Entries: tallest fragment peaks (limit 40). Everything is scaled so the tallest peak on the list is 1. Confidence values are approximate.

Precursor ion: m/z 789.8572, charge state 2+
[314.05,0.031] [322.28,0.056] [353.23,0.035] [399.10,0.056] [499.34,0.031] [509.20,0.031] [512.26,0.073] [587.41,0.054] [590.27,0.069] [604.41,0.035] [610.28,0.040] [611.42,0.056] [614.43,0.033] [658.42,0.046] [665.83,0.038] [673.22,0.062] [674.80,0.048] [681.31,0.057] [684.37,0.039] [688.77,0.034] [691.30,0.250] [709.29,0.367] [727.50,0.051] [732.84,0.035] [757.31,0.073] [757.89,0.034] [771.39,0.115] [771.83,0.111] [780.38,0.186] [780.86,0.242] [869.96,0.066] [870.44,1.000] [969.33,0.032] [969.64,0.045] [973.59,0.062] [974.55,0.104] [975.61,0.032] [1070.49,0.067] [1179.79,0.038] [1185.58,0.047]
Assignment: TEYDTVPDPDAEVK
ID confidence: 0.90
PTMs: none
Monoisotopic mass: 1577.7097 Da
Precursor mass error: -6.2 ppm
Explained intensity: 58%
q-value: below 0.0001
Source protein: Histidine kinase/HSP90-like ATPase domain-containing protein (AB1Y20_002618, A0AB34JB56)
Residues: 312-325
Precursor neutral mass: 1577.700 Da
Stretches of unproven order: T1-E2, P7-D8, P9-K14
Peak identities:
ion	m/z
y6	658.42
y8	870.44
y9	969.64
y10	1070.49
y11	1185.58
y12^2	674.80
b4	509.20
b5	610.28
b6	709.29
b6-H2O	691.30
a6	681.31
parent-H2O^2	780.86

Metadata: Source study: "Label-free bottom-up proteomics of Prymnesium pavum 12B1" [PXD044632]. Derived from Prymnesium parvum. Recorded for this sample: strain: 12B1; material: lyophilized cell pellet; extract: tryptic peptides (urea/SDS lysate). Peptides were generated by digestion with trypsin. The instrument was Orbitrap Fusion, and the fragmentation method was CID. Expect fragment mass errors of up to 0.5 m/z.